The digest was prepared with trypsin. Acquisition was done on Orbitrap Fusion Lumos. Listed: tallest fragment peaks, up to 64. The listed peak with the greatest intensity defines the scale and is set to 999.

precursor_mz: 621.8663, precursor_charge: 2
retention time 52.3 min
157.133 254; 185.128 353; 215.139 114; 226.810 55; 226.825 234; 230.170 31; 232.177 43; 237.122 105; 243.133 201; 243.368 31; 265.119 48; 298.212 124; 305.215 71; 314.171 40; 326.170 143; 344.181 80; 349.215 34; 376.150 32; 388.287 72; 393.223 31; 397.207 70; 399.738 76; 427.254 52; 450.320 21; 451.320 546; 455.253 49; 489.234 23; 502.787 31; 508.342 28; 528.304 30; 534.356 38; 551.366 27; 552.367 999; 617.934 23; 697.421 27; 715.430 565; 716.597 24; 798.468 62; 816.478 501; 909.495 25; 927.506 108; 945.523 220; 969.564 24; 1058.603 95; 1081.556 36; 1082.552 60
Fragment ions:
a2 157.133
b2 185.128
internal LE-CO 215.139
internal TY-CO 237.122
internal LE 243.133
internal TY 265.119
b3 298.212
tag ion 305.215
internal LET-H2O 326.170
internal LET 344.181
y4-H2O^2 399.738
b4 427.254
y1 451.320
b5 528.304
y2-H2O 534.356
y2 552.367
y3-H2O 697.421
y3 715.430
y4-H2O 798.468
y4 816.478
y5-H2O 927.506
y5 945.523
y6 1058.603
Assignment: AILETYTK[TMTpro]
Confidence: 99%
Next best: -
Modified residues: a TMTpro tag on K8
Theoretical neutral mass: 1241.7192 Da
Precursor mass error: -0.9 ppm
Explained intensity: 82%
Cleavages seen: 6 of 7
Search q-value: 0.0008
Residues whose order the peaks leave open: A1-I2